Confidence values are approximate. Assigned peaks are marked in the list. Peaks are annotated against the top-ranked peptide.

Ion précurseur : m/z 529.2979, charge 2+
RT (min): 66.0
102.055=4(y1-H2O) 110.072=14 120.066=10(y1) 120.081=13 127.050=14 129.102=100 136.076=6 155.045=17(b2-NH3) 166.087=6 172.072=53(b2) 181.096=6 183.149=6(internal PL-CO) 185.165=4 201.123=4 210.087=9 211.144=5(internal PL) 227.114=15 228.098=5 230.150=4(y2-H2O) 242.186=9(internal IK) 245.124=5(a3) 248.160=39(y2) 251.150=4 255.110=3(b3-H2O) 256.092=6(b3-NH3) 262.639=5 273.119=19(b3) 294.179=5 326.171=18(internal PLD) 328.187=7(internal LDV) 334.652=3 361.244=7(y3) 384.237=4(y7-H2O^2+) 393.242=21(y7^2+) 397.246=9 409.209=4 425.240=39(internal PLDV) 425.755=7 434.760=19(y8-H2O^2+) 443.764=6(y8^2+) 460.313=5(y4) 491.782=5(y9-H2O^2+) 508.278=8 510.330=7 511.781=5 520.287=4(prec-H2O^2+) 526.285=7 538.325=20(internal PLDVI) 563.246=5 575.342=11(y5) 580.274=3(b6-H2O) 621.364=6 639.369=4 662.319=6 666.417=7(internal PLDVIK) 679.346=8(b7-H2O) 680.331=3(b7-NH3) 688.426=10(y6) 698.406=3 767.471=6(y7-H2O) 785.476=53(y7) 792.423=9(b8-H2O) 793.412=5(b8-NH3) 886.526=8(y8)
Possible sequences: {"GNTPLDVIKT": "99%"}
Modified residues: none
Formula: C46H80N12O16
Error: -0.3 ppm
Bond coverage: 8 of 9
Peptide ends: one end was not made by the enzyme
Order not shown by the fragments: G1-N2

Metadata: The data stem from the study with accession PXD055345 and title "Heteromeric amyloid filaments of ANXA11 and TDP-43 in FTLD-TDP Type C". Species sampled: Homo sapiens. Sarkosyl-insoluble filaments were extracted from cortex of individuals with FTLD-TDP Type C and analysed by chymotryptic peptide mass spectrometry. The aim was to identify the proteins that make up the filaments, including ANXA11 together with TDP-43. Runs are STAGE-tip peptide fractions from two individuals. enzyme=chymotrypsin. Tandem mass spectra were obtained on Q Exactive Plus by means of HCD fragmentation.